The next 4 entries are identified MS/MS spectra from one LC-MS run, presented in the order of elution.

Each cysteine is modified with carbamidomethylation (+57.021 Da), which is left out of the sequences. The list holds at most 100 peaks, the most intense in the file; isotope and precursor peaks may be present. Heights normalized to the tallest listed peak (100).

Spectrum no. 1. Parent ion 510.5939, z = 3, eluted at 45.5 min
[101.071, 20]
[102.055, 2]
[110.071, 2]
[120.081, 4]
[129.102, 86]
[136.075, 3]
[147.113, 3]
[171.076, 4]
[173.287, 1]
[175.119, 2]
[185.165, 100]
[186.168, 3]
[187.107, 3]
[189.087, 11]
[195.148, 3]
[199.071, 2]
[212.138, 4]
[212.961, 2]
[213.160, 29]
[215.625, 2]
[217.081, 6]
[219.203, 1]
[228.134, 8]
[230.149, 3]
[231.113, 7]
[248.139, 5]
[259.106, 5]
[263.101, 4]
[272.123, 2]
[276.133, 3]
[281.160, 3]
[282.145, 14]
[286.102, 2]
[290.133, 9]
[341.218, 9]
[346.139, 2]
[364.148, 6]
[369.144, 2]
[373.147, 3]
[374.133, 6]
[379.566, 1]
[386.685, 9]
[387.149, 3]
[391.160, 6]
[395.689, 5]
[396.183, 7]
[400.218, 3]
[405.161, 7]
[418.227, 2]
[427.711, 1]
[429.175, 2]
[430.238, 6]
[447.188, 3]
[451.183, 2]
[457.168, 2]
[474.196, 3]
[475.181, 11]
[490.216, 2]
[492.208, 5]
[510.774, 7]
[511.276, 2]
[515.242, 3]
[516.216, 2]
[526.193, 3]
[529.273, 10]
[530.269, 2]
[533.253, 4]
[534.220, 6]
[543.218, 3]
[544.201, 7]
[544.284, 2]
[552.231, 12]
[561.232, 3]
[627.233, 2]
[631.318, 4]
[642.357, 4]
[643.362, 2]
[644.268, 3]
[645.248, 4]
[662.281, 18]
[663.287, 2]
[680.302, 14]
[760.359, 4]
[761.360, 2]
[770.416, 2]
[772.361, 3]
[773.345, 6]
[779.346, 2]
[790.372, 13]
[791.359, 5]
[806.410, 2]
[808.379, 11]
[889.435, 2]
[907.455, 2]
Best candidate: TRGVDLQESNPASR [90%]
Modifications: none
Formula: C61H104N22O24
Error: +0.3 ppm
Explained peaks: 101.071 Q immonium, 529.273 b5, 430.238 y4, 642.357 b6, 760.359 y7, 631.318 y6, 544.284 y5, 102.055 E immonium, 770.416 b7, 215.625 y4++, 643.362 b6 isotope, 761.360 y7 isotope, 175.119 y1

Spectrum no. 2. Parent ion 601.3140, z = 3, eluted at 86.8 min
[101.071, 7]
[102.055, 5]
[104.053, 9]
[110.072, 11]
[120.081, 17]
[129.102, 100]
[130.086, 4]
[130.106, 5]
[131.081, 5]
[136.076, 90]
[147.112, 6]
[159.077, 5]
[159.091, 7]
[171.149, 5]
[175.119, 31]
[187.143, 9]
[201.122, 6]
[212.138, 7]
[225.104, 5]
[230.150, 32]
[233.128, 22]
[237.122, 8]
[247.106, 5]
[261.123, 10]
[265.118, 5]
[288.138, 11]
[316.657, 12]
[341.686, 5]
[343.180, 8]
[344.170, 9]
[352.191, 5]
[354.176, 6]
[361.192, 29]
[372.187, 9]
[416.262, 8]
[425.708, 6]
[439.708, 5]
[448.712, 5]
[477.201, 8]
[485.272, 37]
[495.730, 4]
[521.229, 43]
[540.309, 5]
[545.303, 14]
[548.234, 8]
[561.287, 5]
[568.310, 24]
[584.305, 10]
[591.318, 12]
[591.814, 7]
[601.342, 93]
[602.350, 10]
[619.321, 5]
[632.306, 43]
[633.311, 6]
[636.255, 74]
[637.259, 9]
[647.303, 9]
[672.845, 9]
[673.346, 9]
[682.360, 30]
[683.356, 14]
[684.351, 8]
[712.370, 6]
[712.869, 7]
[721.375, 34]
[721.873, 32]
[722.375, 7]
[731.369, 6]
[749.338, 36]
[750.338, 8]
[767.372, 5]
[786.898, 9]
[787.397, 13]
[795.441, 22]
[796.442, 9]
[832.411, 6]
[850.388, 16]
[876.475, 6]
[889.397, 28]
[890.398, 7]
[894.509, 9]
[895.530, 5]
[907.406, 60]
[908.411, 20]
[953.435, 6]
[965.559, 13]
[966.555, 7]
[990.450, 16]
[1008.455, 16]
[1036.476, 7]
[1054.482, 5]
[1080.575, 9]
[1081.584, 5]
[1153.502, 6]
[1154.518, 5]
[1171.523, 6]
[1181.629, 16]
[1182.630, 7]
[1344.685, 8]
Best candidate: TKMPYTDAVIHEIQR [99%]
Modifications: none
Formula: C79H128N22O24S
Error: +0.5 ppm
Explained peaks: 136.076 Y immonium, 721.375 y12++, 230.150 b2, 721.873 y12++ isotope, 175.119 y1, 682.360 y5, 361.192 b3, 795.441 y6, 1181.629 y10, 990.450 b9-NH3, 545.303 y4, 787.397 y13++ isotope, 965.559 y8, 591.318 y10++, 110.072 H immonium, 894.509 y7, 1080.575 y9, 673.346 y11++ isotope, 104.053 M immonium, 344.170 b3-NH3, 672.845 y11++, 786.898 y13++, 647.303 int PYTDAV, 796.442 y6 isotope, 343.180 b3-H2O, 548.234 int PYTDA, 1344.685 y11, 477.201 int PYTD, 416.262 y3, 712.869 y12-NH3++, 1182.630 y10 isotope, 966.555 y8 isotope, 722.375 y12++ 2nd isotope, 212.138 b2-H2O, 101.071 Q immonium, 712.370 y12-H2O++, 341.686 y5++, 1081.584 y9 isotope, 102.055 E immonium, 495.730 b9-NH3++
Looks chimeric with: KGADIM[Oxidation]YTGTLDCWR (3+, m/z 601.61): 372.187 b4, 485.272 b5, 521.229 y3, 632.306 b6, 636.255 y4, 749.338 y5, 850.388 y6, 907.406 y7, 953.435 b9, 1008.455 y8, 1054.482 b10, 1171.523 y9

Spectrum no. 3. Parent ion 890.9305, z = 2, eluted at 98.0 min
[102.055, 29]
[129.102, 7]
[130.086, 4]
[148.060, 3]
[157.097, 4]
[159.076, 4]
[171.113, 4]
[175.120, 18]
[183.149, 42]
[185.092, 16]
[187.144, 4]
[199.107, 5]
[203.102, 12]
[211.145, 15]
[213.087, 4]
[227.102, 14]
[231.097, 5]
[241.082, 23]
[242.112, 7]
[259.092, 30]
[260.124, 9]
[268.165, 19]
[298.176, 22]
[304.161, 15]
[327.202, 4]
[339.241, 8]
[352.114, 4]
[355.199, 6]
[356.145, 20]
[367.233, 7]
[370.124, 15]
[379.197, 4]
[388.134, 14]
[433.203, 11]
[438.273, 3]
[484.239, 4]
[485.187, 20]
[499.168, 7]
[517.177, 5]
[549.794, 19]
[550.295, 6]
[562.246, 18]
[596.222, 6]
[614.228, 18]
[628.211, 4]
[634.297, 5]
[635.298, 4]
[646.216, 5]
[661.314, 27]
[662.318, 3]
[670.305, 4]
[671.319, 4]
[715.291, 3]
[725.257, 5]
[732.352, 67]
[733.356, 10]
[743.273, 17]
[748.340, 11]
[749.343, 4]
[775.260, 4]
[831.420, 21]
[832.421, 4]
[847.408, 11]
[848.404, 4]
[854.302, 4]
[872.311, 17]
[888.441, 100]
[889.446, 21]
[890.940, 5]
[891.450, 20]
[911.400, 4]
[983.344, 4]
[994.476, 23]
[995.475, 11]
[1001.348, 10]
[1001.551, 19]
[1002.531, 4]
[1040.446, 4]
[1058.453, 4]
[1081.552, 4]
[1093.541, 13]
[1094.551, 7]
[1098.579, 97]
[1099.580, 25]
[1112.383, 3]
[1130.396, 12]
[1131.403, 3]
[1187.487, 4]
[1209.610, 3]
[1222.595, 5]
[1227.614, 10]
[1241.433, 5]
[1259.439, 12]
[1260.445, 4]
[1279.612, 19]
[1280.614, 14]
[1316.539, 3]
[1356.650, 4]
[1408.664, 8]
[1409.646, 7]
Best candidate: TGTLEGEVFVNGCELR [90%]
Modifications: only the fixed ones
Formula: C75H121N21O27S
Error: +0.2 ppm
Explained peaks: 102.055 E immonium, 994.476 y8, 1279.612 y11, 175.120 y1, 1280.614 y11 isotope, 1093.541 y9, 748.340 y6, 995.475 y8 isotope, 847.408 y7, 260.124 b3, 1408.664 y12, 242.112 b3-H2O, 1094.551 y9 isotope, 355.199 b4-H2O, 1222.595 y10, 634.297 y5, 749.343 y6 isotope, 484.239 b5-H2O, 159.076 b2, 670.305 b7-H2O, 848.404 y7 isotope
Looks chimeric with: TTIPEEEEEEEEEPIGVAVEEER (3+, m/z 891.40): 203.102 b2, 304.161 y2, 433.203 y3, 562.246 y4, 661.314 y5, 732.352 y6, 831.420 y7, 888.441 y8, 1058.453 b9, 1098.579 y10, 1187.487 b10, 1227.614 y11, 1316.539 b11

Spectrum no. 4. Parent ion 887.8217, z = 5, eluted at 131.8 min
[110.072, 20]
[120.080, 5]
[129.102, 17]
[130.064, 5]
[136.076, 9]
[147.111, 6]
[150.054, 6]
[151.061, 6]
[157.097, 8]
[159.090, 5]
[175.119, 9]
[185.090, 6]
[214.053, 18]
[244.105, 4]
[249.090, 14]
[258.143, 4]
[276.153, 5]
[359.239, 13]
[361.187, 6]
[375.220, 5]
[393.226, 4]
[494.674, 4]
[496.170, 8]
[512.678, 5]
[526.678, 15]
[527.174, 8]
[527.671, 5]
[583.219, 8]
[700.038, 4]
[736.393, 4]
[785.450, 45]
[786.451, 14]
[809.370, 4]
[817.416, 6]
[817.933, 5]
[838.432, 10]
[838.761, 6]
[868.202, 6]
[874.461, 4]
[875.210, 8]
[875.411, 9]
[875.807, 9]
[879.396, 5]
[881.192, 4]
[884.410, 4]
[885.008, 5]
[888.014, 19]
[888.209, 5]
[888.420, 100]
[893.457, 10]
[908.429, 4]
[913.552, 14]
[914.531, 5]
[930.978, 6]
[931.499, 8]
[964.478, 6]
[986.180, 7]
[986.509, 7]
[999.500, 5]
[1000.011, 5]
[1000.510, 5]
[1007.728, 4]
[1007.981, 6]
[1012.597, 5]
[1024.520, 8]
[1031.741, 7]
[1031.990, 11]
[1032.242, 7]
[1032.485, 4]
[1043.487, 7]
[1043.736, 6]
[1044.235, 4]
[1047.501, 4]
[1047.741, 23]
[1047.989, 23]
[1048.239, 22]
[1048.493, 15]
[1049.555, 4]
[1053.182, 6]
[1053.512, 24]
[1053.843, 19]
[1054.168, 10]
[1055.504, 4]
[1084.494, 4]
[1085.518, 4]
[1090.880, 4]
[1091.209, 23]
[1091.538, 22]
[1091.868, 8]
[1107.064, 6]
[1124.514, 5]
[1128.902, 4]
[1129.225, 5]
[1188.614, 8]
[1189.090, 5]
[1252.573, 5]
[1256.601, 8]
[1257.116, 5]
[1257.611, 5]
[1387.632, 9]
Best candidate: TM[Oxidation]CM[Oxidation]ETEHILSDGSSVLHYDVHNLYGWSQVKPTLDALR [90%]
Modifications: oxidation on M2 and oxidation on M4
Formula: C192H296N52O63S3
Error: +0.1 ppm
Explained peaks: 785.450 y7, 110.072 H immonium, 526.678 b8++, 786.451 y7 isotope, 249.090 b2, 913.552 y8, 359.239 y3, 875.807 y22+++, 136.076 Y immonium, 175.119 y1, 527.174 b8++ isotope, 583.219 b9++, 185.090 b2-CH4SO, 1053.182 y28+++, 527.671 b8++ 2nd isotope, 159.090 W immonium, 1012.597 y9, 1090.880 y29+++, 393.226 y7++, 884.410 prec-NH3^5

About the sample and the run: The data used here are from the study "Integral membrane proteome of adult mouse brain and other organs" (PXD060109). The sample derives from Mus musculus. Sample details: genotype: wild type; material: intestine; extract: integral membrane fraction (carbonate-extracted); time: adult. Digestion protease: trypsin.